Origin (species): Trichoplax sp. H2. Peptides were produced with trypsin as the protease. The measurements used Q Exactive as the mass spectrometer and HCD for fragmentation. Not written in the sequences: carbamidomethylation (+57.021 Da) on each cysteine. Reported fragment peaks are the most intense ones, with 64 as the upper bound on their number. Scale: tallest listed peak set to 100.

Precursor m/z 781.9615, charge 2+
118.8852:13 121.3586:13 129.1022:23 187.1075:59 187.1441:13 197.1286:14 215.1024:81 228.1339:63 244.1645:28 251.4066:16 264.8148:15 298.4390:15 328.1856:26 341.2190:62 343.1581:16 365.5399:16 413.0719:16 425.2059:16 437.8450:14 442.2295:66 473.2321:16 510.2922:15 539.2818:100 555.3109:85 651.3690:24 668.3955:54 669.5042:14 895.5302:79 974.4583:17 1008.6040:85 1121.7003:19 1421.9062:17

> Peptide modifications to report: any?
The answer is no.

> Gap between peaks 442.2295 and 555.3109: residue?
gap=113.0814; residue=leucine or isoleucine (L/I); residue mass=113.0841

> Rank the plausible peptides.
DVINLLIPVINDPK
Certainty: very strong, 99%

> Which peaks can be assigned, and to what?
244.16,y2
473.23,y4
895.53,y8
1008.60,y9
1121.70,y10
215.10,b2
328.19,b3
442.23,b4
555.31,b5
668.40,b6
129.10,y1-18
425.21,b4-17
651.37,b6-17
187.11,a2
197.13,int PV
228.13,int IN
341.22,int INL
343.16,int IND
539.28,int PVIND

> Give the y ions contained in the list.
y2, y4, y8, y9 and y10.

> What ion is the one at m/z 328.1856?
The ion b3 gives the peak at m/z 328.1856; it corresponds to the first 3 residues (DVI), charge 1+.

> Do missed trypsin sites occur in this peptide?
No missed sites.